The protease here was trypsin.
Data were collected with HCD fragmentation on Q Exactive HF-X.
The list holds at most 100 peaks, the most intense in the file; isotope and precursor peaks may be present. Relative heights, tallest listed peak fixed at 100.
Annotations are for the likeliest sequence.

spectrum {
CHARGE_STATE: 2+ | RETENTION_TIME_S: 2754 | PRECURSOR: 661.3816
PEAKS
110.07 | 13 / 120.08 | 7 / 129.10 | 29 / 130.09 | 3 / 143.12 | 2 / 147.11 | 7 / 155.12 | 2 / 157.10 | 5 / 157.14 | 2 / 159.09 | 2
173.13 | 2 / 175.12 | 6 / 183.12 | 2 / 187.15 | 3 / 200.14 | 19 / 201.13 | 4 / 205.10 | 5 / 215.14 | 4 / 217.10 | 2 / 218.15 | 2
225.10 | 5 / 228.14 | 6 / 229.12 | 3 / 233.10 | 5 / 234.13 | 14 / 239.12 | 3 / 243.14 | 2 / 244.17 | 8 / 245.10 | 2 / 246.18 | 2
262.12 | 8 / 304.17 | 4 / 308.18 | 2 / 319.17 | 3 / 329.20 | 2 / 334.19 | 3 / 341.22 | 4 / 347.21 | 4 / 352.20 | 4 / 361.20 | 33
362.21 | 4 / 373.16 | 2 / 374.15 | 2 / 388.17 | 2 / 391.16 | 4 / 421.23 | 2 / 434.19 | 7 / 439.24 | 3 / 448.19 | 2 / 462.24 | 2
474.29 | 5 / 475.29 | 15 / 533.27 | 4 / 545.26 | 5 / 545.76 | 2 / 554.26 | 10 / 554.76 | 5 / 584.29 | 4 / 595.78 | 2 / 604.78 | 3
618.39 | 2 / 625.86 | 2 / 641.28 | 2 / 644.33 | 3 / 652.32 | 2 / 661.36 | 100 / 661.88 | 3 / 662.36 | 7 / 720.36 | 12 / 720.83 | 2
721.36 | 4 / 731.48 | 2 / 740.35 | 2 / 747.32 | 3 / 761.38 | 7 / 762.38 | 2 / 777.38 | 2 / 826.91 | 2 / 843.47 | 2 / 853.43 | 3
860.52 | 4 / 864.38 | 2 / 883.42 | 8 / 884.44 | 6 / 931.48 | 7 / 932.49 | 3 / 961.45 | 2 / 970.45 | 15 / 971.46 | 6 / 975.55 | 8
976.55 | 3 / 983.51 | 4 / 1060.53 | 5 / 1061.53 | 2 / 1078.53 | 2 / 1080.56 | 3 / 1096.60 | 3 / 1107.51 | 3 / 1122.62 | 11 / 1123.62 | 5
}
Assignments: 147.11 y1 +K, 246.18 y2 +V, 618.39 y6, 731.48 y7 +I, 860.52 y8 +E, 975.55 y9 +N(deam), 1122.62 y10 +F, 625.86 y11++ +K, 200.14 b2 +AK, 347.21 b3 +F, 462.24 b4 +N(deam), 129.10 y1-H2O, 130.09 y1-NH3, 183.12 b2-NH3, 329.20 b3-H2O, 120.08 F immonium, 976.55 y9 isotope, 1123.62 y10 isotope
Plausible peptides: {"AKFN(deam)EITASLVK": 0.99}
Modified residues: deamidation on N4 | Chemical formula: C60H100N14O19 | Theoretical neutral mass: 1320.7289 Da | Mass error: +14.9 ppm | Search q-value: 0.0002 | Order not fixed by the main ion series: T7-L10